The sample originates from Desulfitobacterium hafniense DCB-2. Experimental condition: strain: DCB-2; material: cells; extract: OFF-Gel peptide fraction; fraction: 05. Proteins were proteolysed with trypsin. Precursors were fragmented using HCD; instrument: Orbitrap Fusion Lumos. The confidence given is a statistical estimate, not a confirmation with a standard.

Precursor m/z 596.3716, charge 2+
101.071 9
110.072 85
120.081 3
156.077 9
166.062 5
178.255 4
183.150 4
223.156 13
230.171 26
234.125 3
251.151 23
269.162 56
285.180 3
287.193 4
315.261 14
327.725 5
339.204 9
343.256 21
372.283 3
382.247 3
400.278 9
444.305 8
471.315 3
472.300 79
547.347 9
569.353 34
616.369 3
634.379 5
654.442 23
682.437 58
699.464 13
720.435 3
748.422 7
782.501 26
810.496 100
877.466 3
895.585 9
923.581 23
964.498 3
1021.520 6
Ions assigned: y2+ +HL at 269.162; y3+ +I at 382.247; b1+ +[TMT6plex]-I at 343.256; b2+ +E at 472.300; b3+ +P at 569.353; b4+ +I at 682.437; b5+ +Q at 810.496; b6+ +I at 923.581; y2-H2O+ at 251.151; a1+ at 315.261; a2+ at 444.305; a4+ at 654.442; a5+ at 782.501; a6+ at 895.585; int. PIQ at 339.204; imm. Q at 101.071; imm. H at 110.072; tag ion at 230.171
Best hit: [TMT6plex]-IEPIQIHL (confidence 0.50); else [TMT6plex]-IEPLQIHL (confidence 0.50)
Leucine and isoleucine cannot be told apart here.
Observed mass: 1190.729 Da